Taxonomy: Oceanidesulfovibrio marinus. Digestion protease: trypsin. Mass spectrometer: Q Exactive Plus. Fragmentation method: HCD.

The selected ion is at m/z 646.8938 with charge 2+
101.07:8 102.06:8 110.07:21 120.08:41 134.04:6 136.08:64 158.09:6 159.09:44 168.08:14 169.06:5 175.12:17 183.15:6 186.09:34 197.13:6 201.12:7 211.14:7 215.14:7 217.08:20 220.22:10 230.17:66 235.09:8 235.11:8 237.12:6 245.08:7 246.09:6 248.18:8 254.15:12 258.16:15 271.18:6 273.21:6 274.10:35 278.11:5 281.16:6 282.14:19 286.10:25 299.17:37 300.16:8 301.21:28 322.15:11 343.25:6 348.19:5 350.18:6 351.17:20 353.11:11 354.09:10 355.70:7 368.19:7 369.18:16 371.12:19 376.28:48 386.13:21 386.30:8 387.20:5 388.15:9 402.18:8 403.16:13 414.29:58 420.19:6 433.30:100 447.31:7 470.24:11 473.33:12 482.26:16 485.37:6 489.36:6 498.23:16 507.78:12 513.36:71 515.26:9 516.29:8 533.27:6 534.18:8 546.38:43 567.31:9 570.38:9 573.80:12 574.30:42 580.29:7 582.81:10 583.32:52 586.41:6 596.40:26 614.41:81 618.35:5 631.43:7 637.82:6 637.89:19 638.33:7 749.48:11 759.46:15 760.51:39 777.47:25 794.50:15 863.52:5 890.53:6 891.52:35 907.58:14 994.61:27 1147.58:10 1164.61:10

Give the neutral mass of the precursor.
Take the m/z, subtract 1.00728, multiply what remains by 2, and you get 1291.773 Da.

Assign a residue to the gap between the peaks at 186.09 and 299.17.
The step is 113.08; leucine or isoleucine (L/I) has residue mass 113.08 and matches it.

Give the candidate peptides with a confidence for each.
QGISFITIGK[+229.1629]
Confidence: 0.99

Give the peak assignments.
- 101.07: a1
- 120.08: imm(F)
- 158.09: a2
- 168.08: b2-H2O
- 169.06: b2-NH3
- 186.09: b2
- 230.17: cleaved tag
- 271.18: a3
- 281.16: b3-H2O
- 282.14: b3-NH3
- 299.17: b3
- 348.19: internal-ISF
- 368.19: b4-H2O
- 369.18: b4-NH3
- 376.28: y1
- 433.30: y2
- 515.26: b5-H2O
- 533.27: b5
- 546.38: y3
- 760.51: y5
- 907.58: y6
- 994.61: y7

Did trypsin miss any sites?
No, none.